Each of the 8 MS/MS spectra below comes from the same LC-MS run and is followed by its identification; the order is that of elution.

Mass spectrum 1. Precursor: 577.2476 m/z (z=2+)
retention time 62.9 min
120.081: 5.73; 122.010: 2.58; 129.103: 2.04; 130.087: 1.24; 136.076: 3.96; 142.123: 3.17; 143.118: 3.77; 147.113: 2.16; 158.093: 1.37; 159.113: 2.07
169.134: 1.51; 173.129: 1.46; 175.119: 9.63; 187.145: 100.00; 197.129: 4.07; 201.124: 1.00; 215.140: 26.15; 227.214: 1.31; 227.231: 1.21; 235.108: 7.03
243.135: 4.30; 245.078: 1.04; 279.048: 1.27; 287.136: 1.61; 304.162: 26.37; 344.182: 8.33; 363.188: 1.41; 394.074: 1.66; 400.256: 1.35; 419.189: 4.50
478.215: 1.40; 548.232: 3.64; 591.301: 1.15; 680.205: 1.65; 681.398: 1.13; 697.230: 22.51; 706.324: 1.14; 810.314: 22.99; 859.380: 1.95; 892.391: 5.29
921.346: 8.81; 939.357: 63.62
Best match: TIEIC[+45.9877]EDER 90%
Fragment assignments:
mz,ion
175.12,y1
304.16,y2
419.19,y3
548.23,y4
697.23,y5
810.31,y6
939.36,y7
215.14,b2
344.18,b3
158.09,y1-NH3
287.14,y2-NH3
680.21,y5-NH3
921.35,y7-H2O
197.13,b2-H2O
187.15,a2
243.14,int IE
245.08,int ED
279.05,int C[+45.9877]E
394.07,int C[+45.9877]ED

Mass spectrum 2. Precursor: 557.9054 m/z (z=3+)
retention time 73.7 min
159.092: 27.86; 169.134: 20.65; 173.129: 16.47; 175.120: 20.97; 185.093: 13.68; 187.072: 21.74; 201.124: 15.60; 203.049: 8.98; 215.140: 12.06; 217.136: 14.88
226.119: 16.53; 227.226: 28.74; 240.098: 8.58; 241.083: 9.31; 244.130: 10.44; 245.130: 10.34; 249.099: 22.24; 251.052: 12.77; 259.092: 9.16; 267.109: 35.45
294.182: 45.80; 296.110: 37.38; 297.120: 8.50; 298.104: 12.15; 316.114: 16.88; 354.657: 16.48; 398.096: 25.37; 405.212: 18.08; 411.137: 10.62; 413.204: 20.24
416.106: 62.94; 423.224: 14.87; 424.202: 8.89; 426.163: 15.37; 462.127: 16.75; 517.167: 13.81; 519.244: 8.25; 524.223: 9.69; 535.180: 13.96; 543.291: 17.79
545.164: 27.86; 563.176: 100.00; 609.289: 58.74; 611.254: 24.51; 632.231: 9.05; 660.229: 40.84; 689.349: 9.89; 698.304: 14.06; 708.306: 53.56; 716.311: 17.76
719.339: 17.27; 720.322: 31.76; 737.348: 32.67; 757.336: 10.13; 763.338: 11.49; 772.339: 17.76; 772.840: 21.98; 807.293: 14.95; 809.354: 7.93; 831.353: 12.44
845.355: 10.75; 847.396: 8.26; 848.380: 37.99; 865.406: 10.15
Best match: EHC[+45.9877]FPFQQGEEFK 90%
Fragment assignments:
mz,ion
294.18,y2
423.22,y3
609.29,y5
737.35,y6
865.41,y7
267.11,b2
416.11,b3
563.18,b4
660.23,b5
807.29,b6
405.21,y3-H2O
719.34,y6-H2O
720.32,y6-NH3
847.40,y7-H2O
848.38,y7-NH3
424.20,y7-H2O++
249.10,b2-H2O
398.10,b3-H2O
545.16,b4-H2O
535.18,a4
632.23,a5
187.07,int GE
217.14,int FP-CO
241.08,int EE-H2O
245.13,int FP
259.09,int EE
298.10,int GEE-H2O
316.11,int GEE

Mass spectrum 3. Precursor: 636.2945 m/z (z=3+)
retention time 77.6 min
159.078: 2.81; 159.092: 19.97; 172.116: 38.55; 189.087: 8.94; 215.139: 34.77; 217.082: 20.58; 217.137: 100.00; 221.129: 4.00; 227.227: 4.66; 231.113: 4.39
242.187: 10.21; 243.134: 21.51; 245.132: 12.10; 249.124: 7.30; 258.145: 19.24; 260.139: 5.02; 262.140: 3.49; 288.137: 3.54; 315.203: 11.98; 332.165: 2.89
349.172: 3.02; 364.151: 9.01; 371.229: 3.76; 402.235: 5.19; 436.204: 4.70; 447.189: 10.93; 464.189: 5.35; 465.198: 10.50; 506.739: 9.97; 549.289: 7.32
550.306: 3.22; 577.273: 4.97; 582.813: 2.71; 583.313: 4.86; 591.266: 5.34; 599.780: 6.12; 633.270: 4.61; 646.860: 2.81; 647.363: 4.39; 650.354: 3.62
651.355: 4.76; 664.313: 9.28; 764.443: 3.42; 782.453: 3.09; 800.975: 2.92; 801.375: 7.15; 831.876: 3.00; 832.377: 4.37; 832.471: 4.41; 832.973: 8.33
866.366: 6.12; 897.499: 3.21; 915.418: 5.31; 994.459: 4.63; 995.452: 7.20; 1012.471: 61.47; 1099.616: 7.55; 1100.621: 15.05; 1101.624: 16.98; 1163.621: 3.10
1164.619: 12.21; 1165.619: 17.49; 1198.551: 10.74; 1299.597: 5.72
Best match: MISEFTWPNHDLSSDK 99%
Fragment assignments:
mz,ion
262.14,y2
349.17,y3
436.20,y4
549.29,y5
664.31,y6
801.38,y7
915.42,y8
1012.47,y9
506.74,y9++
1198.55,y10
599.78,y10++
1299.60,y11
831.88,y14++
245.13,b2
332.17,b3
994.46,y9-H2O
995.45,y9-NH3
591.27,y10-NH3++
217.14,a2
189.09,int SE-CO
217.08,int SE
221.13,int FT-CO
231.11,int FT-H2O
249.12,int FT
260.14,int TW-CO
288.14,int TW
364.15,int SEF
464.19,int PNHD
465.20,int SEFT
577.27,int PNHDL
159.09,imm(W)
832.38,y14++ isotope
Probable co-eluting peptide: IETGVLKPGM[Oxidation]VLTFSPAK, 3+, precursor 635.36. Ions: b2 243.13, y3 315.20, y4 402.24, y6 650.35, y11 1163.62

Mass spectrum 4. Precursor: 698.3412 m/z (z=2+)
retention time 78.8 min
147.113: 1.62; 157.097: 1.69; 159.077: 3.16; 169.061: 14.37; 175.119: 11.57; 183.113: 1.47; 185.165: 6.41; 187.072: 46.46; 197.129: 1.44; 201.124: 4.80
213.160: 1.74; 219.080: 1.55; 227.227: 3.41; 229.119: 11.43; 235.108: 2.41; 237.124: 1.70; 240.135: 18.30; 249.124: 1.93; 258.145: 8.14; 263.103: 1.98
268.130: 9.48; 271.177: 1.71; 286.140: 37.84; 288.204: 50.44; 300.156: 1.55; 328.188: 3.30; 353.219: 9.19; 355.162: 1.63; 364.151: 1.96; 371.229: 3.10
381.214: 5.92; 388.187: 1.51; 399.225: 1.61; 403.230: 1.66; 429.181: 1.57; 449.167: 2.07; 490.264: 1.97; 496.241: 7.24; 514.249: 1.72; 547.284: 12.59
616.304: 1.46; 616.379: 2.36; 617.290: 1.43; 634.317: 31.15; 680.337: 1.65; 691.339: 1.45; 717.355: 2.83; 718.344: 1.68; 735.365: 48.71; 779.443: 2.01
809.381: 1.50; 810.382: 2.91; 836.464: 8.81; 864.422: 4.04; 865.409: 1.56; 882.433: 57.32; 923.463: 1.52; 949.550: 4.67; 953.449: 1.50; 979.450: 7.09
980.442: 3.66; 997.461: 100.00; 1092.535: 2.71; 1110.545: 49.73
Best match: EGVIDFTSGSDLR 99%
Fragment assignments:
mz,ion
175.12,y1
288.20,y2
403.23,y3
490.26,y4
547.28,y5
634.32,y6
735.37,y7
882.43,y8
997.46,y9
1110.55,y10
187.07,b2
286.14,b3
399.23,b4
514.25,b5
271.18,y2-NH3
616.30,y6-H2O
617.29,y6-NH3
717.36,y7-H2O
718.34,y7-NH3
864.42,y8-H2O
865.41,y8-NH3
979.45,y9-H2O
980.44,y9-NH3
1092.54,y10-H2O
169.06,b2-H2O
268.13,b3-H2O
381.21,b4-H2O
496.24,b5-H2O
159.08,a2
258.15,a3
371.23,a4
157.10,int GV
185.17,int VI-CO
201.12,int ID-CO
213.16,int VI
229.12,int ID
235.11,int DF-CO
249.12,int FT
263.10,int DF
328.19,int VID
364.15,int DFT

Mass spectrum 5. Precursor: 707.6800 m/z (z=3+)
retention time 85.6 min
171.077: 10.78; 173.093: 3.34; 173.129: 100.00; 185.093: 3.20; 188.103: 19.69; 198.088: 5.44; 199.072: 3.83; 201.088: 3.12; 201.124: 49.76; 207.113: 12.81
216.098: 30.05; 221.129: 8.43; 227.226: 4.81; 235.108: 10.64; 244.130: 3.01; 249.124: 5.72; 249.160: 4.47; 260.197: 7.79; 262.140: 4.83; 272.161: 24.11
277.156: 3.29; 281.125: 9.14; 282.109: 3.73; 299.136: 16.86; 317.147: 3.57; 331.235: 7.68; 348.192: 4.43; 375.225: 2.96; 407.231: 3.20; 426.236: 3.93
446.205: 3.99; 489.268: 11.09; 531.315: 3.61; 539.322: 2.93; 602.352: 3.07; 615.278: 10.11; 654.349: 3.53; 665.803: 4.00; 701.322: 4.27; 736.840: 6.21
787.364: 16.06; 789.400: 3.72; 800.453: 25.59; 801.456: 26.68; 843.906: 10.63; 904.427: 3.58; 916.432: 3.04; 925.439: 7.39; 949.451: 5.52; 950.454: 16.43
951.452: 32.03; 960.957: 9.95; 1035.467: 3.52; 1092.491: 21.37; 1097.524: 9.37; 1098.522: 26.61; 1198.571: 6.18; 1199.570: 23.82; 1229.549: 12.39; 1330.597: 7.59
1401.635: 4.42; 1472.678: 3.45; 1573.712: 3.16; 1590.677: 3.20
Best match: SLAYLTAATHGMDEEAEALK 99%
Fragment assignments:
mz,ion
260.20,y2
331.24,y3
531.32,y5
789.40,y7
904.43,y8
1035.47,y9
1092.49,y10
1229.55,y11
615.28,y11++
1330.60,y12
665.80,y12++
1401.64,y13
701.32,y13++
1472.68,y14
736.84,y14++
1573.71,y15
787.36,y15++
843.91,y16++
925.44,y17++
960.96,y18++
201.12,b2
272.16,b3
916.43,y17-H2O++
173.13,a2
173.09,int TA
201.09,int EA
207.11,int AY-CO
235.11,int AY
244.13,int TAA
249.16,int YL-CO
277.16,int YL
348.19,int LAY

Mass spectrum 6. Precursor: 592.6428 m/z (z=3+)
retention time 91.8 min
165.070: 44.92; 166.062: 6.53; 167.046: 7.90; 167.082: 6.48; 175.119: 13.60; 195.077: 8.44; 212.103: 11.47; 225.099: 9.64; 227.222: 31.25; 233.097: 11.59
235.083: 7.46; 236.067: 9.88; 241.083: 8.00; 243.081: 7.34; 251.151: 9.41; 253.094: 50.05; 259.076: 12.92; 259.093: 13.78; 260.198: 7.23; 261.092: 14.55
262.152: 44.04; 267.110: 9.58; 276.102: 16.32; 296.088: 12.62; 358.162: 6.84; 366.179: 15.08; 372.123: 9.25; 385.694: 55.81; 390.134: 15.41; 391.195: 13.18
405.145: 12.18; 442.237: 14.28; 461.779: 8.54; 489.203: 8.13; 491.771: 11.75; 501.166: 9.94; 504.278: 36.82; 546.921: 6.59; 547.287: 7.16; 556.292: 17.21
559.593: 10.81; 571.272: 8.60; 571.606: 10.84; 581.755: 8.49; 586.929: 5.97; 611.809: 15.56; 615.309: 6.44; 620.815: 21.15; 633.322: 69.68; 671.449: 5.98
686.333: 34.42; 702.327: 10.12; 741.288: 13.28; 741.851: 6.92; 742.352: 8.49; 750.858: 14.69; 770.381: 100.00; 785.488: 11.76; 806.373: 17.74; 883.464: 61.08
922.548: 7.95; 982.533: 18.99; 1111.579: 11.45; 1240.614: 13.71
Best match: DHLMEDIHNGLQLLK 90%
Fragment assignments:
mz,ion
260.20,y2
671.45,y6
785.49,y7
922.55,y8
461.78,y8++
253.09,b2
366.18,b3
741.29,b6
581.76,b10++
702.33,b12++
235.08,b2-H2O
225.10,a2
Probable co-eluting peptide: M[Oxidation]QEMEEVLHELESR, 3+, precursor 592.60. Ions: y1 175.12, y2 262.15, b2 276.10, y3 391.20, b3 405.15, y4 504.28, y5 633.32, y6 770.38, y7 883.46, y8 982.53, y9 1111.58, y10 1240.61

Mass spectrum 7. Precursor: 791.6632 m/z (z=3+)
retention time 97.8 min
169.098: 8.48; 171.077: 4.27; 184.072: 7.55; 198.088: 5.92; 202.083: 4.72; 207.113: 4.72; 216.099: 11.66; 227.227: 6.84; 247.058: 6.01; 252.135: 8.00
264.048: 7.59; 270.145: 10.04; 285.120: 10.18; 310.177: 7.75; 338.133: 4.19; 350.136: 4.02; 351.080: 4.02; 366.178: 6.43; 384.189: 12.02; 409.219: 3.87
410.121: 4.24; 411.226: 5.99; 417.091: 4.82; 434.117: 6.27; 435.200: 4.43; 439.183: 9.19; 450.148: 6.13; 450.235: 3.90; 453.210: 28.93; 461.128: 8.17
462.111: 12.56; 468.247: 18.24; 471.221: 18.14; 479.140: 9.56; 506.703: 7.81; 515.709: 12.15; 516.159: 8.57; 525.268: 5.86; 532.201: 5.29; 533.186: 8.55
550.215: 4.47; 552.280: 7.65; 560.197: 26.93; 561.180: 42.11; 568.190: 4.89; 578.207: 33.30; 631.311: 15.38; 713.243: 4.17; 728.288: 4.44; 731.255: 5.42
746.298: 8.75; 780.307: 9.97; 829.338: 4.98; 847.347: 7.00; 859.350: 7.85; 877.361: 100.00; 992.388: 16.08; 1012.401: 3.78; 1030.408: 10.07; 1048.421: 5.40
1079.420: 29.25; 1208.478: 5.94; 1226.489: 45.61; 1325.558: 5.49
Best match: QSC[+45.9877]NVPATNSVFSDPC[+45.9877]YGTYK 90%
Fragment assignments:
mz,ion
310.18,y2
411.23,y3
468.25,y4
631.31,y5
780.31,y6
877.36,y7
439.18,y7++
992.39,y8
1079.42,y9
1226.49,y10
1325.56,y11
216.10,b2
479.14,b4
578.21,b5
746.30,b7
847.35,b8
1048.42,b10
450.24,y4-H2O
859.35,y7-H2O
1208.48,y10-H2O
198.09,b2-H2O
461.13,b4-H2O
462.11,b4-NH3
560.20,b5-H2O
561.18,b5-NH3
728.29,b7-H2O
829.34,b8-H2O
1030.41,b10-H2O
550.22,a5
169.10,int PA
184.07,int NS-H2O
202.08,int NS
247.06,int PC[+45.9877]
252.14,int PAT-H2O
264.05,int C[+45.9877]N
270.15,int PAT
350.14,int FSD
351.08,int SC[+45.9877]N
384.19,int PATN
410.12,int PC[+45.9877]Y
450.15,int SC[+45.9877]NV
471.22,int PATNS
568.19,int PC[+45.9877]YGT
731.26,int PC[+45.9877]YGTY

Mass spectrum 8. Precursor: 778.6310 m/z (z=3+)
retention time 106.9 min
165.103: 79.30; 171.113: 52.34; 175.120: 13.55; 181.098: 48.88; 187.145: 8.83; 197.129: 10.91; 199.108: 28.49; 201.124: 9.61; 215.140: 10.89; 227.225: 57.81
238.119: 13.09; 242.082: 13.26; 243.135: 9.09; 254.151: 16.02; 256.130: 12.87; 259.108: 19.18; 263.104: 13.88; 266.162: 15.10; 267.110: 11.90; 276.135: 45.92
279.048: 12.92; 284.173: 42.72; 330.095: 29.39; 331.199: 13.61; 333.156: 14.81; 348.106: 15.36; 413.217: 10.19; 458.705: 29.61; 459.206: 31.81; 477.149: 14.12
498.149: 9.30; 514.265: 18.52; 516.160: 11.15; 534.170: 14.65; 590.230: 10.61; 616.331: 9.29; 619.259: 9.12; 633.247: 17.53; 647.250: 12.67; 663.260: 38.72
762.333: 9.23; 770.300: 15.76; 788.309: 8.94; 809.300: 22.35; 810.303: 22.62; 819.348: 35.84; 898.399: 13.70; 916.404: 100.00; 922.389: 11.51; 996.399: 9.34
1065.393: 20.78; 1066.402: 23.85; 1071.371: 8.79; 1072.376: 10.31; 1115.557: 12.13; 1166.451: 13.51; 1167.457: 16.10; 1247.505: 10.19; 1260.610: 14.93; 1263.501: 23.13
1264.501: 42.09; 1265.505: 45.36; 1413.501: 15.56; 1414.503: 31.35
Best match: FQGPTC[+45.9877]EIC[+45.9877]PTC[+45.9877]PGVC[+45.9877]TEHK 90%
Fragment assignments:
mz,ion
284.17,y2
413.22,y3
514.27,y4
663.26,y5
762.33,y6
819.35,y7
916.40,y8
458.71,y8++
1065.39,y9
1166.45,y10
1263.50,y11
276.14,b2
333.16,b3
809.30,b7
922.39,b8
1071.37,b9
266.16,y2-H2O
898.40,y8-H2O
259.11,b2-NH3
238.12,int GPT-H2O
254.15,int PGV
256.13,int GPT
330.10,int PTC[+45.9877]-H2O
348.11,int PTC[+45.9877]
477.15,int PTC[+45.9877]E
590.23,int PTC[+45.9877]EI
459.21,y8++ isotope
810.30,b7 isotope
1066.40,y9 isotope
1072.38,b9 isotope
1167.46,y10 isotope

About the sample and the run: Sample from Danio rerio. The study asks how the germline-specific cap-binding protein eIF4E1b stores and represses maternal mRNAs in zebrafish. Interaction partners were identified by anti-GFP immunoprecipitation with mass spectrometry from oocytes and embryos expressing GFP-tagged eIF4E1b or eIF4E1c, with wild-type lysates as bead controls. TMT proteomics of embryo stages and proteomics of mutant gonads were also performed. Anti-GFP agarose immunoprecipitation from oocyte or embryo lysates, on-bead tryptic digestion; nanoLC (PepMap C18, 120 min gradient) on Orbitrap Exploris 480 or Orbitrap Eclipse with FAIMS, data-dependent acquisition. Protease used: trypsin. The peptide ions were fragmented by HCD.